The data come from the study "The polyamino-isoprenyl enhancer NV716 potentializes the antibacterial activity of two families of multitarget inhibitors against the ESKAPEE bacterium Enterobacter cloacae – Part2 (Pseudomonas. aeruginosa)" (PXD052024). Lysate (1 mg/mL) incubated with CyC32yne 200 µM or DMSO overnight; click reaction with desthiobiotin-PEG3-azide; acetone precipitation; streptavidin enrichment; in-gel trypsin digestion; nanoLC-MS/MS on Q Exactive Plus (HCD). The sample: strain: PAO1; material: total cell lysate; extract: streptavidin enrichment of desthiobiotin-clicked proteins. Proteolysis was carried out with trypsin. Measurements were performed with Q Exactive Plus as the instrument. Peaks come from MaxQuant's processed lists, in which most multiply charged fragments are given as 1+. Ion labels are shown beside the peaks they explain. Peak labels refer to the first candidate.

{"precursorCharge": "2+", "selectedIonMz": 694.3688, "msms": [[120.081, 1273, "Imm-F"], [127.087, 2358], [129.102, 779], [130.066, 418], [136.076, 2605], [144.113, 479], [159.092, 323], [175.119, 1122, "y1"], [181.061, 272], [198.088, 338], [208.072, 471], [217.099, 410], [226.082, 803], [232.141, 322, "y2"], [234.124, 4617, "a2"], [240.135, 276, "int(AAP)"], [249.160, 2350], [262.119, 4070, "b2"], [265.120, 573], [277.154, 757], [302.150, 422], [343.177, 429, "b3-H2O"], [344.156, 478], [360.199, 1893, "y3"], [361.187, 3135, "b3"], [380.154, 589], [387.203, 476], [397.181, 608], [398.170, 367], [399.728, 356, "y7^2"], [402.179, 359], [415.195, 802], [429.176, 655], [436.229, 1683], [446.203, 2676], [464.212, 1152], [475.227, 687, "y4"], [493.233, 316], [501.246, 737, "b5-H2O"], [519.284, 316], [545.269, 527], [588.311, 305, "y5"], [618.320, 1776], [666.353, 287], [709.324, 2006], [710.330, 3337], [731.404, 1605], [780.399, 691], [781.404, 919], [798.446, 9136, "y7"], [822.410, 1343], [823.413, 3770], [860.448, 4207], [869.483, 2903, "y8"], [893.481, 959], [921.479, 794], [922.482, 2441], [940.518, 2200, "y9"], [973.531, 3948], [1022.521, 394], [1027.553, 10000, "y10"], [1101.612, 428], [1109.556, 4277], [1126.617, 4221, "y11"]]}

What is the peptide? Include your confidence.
{"NFVSAAPLIDQGR": 0.99}

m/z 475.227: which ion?
m/z 475.227 represents y4, namely the last 4 residues (DQGR), charge 1+.